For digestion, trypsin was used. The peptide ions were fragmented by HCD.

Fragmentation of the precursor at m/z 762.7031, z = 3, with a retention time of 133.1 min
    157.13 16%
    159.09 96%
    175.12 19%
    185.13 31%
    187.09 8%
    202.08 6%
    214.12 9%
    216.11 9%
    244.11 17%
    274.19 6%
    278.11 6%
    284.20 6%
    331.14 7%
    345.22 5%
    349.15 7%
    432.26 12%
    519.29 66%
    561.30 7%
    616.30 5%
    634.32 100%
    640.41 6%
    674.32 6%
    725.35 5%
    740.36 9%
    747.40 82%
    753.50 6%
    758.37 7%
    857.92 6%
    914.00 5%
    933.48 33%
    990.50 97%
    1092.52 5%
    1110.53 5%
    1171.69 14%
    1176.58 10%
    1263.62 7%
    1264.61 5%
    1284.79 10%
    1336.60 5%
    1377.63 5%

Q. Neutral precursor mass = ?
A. 2285.087 Da, which is the difference m/z − 1.00728 multiplied by 3.

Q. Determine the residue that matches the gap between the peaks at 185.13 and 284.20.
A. Gap of 99.07 observed, consistent with residue mass 99.07 for valine (V).

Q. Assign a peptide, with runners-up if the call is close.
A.
1. ALVNYNSFNSWGWLDSSAVR: 99%

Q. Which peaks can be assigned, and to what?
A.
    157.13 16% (a2)
    159.09 96% (W immonium)
    175.12 19% (y1)
    185.13 31% (b2)
    187.09 8% (unknown)
    202.08 6% (internal NS)
    214.12 9% (internal VN)
    216.11 9% (internal WG-CO)
    244.11 17% (internal WG)
    274.19 6% (y2)
    278.11 6% (internal NY)
    284.20 6% (b3)
    331.14 7% (internal SWG)
    345.22 5% (y3)
    349.15 7% (internal NSF)
    432.26 12% (y4)
    519.29 66% (y5)
    561.30 7% (b5)
    616.30 5% (y6-H2O)
    634.32 100% (y6)
    640.41 6% (unknown)
    674.32 6% (unknown)
    725.35 5% (unknown)
    740.36 9% (unknown)
    747.40 82% (y7)
    753.50 6% (unknown)
    758.37 7% (unknown)
    857.92 6% (unknown)
    914.00 5% (unknown)
    933.48 33% (y8)
    990.50 97% (y9)
    1092.52 5% (b10-H2O)
    1110.53 5% (b10)
    1171.69 14% (unknown)
    1176.58 10% (y10)
    1263.62 7% (y11)
    1264.61 5% (unknown)
    1284.79 10% (unknown)
    1336.60 5% (b12-NH3)
    1377.63 5% (unknown)